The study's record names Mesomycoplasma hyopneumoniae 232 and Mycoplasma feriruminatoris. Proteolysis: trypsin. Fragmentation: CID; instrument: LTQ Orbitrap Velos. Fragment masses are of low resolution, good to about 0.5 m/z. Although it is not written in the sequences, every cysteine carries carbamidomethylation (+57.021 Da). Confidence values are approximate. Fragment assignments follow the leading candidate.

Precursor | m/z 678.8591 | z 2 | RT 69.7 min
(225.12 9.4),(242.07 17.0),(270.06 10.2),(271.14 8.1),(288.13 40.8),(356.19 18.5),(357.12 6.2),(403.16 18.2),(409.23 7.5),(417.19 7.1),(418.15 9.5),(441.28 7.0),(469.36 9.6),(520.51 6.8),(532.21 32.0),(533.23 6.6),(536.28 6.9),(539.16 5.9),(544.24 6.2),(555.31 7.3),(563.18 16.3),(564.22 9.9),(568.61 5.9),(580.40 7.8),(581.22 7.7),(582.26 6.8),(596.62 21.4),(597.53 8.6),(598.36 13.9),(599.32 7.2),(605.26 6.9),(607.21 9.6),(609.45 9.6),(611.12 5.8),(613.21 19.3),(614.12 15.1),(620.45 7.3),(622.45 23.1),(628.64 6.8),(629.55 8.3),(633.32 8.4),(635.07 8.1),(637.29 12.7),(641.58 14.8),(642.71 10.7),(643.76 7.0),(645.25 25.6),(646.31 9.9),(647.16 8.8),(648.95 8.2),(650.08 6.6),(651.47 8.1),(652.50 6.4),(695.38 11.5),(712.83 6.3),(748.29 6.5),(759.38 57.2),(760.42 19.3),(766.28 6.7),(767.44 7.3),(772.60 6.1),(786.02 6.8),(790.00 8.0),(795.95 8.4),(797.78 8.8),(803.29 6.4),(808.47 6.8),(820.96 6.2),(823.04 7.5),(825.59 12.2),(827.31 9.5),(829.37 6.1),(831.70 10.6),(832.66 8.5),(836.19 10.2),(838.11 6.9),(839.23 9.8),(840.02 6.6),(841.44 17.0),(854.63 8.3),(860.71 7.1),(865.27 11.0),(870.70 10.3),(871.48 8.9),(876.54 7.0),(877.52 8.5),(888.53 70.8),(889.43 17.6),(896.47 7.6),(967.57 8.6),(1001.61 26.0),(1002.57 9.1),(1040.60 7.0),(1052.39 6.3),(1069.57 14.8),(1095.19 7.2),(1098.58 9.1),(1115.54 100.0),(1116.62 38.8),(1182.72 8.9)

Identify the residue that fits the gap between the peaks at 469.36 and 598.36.
The residue mass of glutamate (E) is 129.04, which matches the gap of 129.00.

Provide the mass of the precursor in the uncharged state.
1355.704 Da = 2 × (m/z − 1.00728).

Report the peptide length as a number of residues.
11 amino acid residues.

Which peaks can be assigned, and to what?
225.12 → b2-NH3
242.07 → b2
288.13 → y2
356.19 → b3
357.12 → b3 isotope
403.16 → y3
441.28 → a4
469.36 → b4
532.21 → y4
533.23 → y4 isotope
580.40 → b5-H2O
598.36 → b5
599.32 → b5 isotope
622.45 → y10++
645.25 → y5
646.31 → y5 isotope
695.38 → b6-NH3
759.38 → y6
760.42 → y6 isotope
808.47 → b7-NH3
825.59 → b7
888.53 → y7
889.43 → y7 isotope
1001.61 → y8
1002.57 → y8 isotope
1052.39 → b9-NH3
1069.57 → b9
1115.54 → y9
1116.62 → y9 isotope
1182.72 → b10

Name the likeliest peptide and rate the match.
{"IQNLENLEDIR": 0.99}

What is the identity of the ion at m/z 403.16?
m/z 403.16 is y3: the last 3 residues (DIR), charge 1+.

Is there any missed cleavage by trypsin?
No, none.

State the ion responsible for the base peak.
m/z 1115.54 is y9: the last 9 residues (NLENLEDIR), charge 1+.